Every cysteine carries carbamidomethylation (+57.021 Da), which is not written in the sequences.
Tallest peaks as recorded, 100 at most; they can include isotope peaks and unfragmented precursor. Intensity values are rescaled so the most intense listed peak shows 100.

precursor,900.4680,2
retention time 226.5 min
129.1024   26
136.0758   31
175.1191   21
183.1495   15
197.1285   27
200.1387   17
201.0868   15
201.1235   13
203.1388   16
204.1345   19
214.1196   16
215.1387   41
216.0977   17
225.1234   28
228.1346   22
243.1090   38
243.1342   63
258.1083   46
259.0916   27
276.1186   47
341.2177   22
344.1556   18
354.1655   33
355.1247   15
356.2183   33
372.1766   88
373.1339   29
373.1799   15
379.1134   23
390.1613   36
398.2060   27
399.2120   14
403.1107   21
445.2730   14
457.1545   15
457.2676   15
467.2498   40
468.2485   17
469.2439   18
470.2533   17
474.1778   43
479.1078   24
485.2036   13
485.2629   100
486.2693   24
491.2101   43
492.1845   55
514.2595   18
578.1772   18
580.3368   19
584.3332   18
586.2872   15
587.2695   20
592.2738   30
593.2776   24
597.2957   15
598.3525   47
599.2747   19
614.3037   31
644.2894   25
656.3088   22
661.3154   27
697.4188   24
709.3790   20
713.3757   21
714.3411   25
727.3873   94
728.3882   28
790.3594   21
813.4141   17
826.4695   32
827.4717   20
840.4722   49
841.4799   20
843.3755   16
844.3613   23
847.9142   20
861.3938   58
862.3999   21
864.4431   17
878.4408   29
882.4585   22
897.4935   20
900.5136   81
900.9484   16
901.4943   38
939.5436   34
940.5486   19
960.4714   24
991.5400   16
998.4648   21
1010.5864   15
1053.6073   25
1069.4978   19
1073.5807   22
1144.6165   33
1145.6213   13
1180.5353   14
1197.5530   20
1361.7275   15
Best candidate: EIEIIELVAEGLTNQE [confident, 99%]
Elemental formula: C78H130N18O30; Theoretical neutral mass: 1798.9200 Da; Precursor mass error: +0.8 ppm; Matched intensity: 53%; Bonds covered: 12 of 15; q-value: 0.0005; Neutral mass: 1798.921 Da; Cleavage: one end was not made by the enzyme; Order taken from the database: E1-I2, G11-L12, Q15-E16
Assignments: 201.0868 is int AE, 215.1387 is a2, 216.0977 is int TN, 225.1234 is b2-18, 243.1090 is int NQ, 243.1342 is b2, 258.1083 is y2-18, 259.0916 is y2-17, 276.1186 is y2, 344.1556 is int TNQ, 354.1655 is b3-18, 356.2183 is int IEI, 372.1766 is b3, 373.1339 is y3-17, 373.1799 is b3 13C, 390.1613 is y3, 457.2676 is a4, 467.2498 is b4-18, 468.2485 is b4-18 13C, 474.1778 is y4-17, 485.2629 is b4, 486.2693 is b4 13C, 491.2101 is y4, 580.3368 is b5-18, 586.2872 is y5-18, 587.2695 is y5-17, 598.3525 is b5, 644.2894 is y6-17, 661.3154 is y6, 709.3790 is b6-18, 727.3873 is b6, 728.3882 is b6 13C, 790.3594 is y7, 840.4722 is b7, 841.4799 is b7 13C, 843.3755 is y8-18, 844.3613 is y8-17, 861.3938 is y8, 862.3999 is y8 13C, 939.5436 is b8, 940.5486 is b8 13C, 960.4714 is y9, 1010.5864 is b9

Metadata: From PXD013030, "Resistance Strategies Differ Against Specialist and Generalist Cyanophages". Experimental condition: organism: Synechococcus; treatment: cyanophage infection. The proteins were cleaved with trypsin. Spectra were recorded on Q Exactive using HCD fragmentation.